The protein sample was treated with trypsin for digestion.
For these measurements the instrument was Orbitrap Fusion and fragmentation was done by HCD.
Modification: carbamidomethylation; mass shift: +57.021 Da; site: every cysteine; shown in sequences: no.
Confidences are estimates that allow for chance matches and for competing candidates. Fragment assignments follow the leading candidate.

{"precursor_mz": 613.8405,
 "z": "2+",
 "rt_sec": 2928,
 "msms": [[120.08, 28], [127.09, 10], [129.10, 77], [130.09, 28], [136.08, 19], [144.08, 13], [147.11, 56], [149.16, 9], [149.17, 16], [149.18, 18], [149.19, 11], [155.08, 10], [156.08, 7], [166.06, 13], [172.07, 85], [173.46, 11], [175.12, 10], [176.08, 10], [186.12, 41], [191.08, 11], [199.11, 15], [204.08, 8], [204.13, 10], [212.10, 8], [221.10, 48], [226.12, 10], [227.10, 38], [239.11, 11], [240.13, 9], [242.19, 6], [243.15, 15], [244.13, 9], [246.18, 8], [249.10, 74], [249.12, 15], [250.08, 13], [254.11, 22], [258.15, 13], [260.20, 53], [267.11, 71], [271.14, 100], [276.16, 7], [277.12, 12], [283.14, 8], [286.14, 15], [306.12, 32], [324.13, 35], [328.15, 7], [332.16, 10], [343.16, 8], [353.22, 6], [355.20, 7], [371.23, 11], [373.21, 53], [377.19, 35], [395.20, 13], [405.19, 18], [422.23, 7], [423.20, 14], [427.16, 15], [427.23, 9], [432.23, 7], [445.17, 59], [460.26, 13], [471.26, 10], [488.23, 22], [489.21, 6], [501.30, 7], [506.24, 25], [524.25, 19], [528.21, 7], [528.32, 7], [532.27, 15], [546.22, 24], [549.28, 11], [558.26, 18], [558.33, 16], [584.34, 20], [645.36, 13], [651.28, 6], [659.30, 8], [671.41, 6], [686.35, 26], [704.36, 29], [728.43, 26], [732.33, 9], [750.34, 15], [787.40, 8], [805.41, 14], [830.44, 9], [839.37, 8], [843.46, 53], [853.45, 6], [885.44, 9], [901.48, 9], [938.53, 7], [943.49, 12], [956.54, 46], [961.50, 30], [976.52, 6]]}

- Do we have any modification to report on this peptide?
  Yes, modified as follows: deamidation on N5.

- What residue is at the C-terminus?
  Lysine, written K.

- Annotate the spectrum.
  129.10 y1-H2O+
130.09 y1-NH3+
144.08 a2+
147.11 y1+
172.07 b2+
243.15 a3+
254.11 b3-NH3+
258.15 y2-H2O+
271.14 b3+
276.16 y2+
286.14 internal LN[Deamidated]G
343.16 internal N[Deamidated]GIG
355.20 y3-H2O+
373.21 y3+
422.23 y8++
501.30 y4+
532.27 b11-NH3++
558.33 y5+
671.41 y6+
728.43 y7+
843.46 y8+
938.53 y9-H2O+
956.54 y9+

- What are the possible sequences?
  {"NGVLN[Deamidated]GIGKPEK": "high"}

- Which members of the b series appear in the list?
  b2 and b3.

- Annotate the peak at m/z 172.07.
  The peak at m/z 172.07 belongs to b2+, i.e. the first 2 residues (NG), charge 1+.